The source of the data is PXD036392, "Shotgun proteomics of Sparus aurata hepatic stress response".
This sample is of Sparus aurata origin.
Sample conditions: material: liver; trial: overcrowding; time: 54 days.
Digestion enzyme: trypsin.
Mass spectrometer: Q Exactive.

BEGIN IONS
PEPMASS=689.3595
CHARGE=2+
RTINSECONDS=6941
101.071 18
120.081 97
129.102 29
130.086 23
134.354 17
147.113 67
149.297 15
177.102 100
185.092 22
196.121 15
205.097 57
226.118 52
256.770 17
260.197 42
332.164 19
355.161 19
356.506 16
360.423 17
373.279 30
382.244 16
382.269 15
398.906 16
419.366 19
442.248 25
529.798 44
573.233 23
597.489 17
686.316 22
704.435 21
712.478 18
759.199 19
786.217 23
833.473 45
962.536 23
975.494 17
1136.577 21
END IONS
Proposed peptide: GFDPQESMLLLK (99%)
Elemental formula: C62H100N14O19S
Calculated monoisotopic mass: 1376.7010 Da
Error: +2.5 ppm
Intensity explained: 67%
Bonds covered: 7 of 11
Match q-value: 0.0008
Species: Sparus aurata
Residues whose order the peaks leave open: G1-F2, P4-Q5, S7-L9
Marked peaks:
a2: 177.10
Imm-F: 120.08
y1: 147.11
b2: 205.10
int(PQ): 226.12
y7: 833.47
y9²⁺: 529.80
y2: 260.20
y3: 373.28
y1-H2O: 129.10
int(PQESM): 573.23
y1-NH3: 130.09
int(PQESML): 686.32
y6: 704.44
int(SML): 332.16
int(PQE): 355.16
Imm-Q: 101.07